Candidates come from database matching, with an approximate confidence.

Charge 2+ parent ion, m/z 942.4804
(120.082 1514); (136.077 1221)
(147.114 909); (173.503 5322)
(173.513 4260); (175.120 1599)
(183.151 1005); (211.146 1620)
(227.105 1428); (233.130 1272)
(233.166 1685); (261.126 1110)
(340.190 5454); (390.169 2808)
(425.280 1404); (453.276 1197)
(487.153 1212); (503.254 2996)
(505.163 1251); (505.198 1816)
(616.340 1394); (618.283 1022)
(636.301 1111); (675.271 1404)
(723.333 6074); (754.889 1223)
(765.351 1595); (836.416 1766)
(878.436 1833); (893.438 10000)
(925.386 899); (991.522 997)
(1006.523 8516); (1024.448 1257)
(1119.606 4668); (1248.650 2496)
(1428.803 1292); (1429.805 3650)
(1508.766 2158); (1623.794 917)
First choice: LFDPYEILGISTSASDR - 99%
PTMs: none
Formula: C84H130N20O29
Mass error: +8.0 ppm
From protein: Protein translocation protein SEC63 (SEC63, P14906)
Position in protein: 123-139
Neutral mass: 1882.946 Da
Order taken from the database: L1-F2, P4-Y5, T12-D16
Peaks accounted for:
y1: 175.12
y7: 723.33
y8: 836.42
y9: 893.44
y10: 1006.52
y11: 1119.61
y14: 1508.77
y14(2+): 754.89
y15: 1623.79
b5: 636.30
b6: 765.35
b7: 878.44
b8: 991.52
b11: 1248.65
y6-H2O: 618.28
a2: 233.17
int(PY-CO): 233.13
int(PY): 261.13
int(PYE): 390.17
int(PYEI): 503.25
int(DPYE): 505.20
int(PYEIL): 616.34
Imm-F: 120.08
Imm-Y: 136.08

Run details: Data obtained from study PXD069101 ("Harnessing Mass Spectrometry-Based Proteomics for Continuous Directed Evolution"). The sample analysed here came from Saccharomyces cerevisiae. Conditions of this sample: method: nano C18 LC, Orbitrap Fusion DDA, label-free. Peptides were generated by digestion with trypsin. Precursors were fragmented using HCD.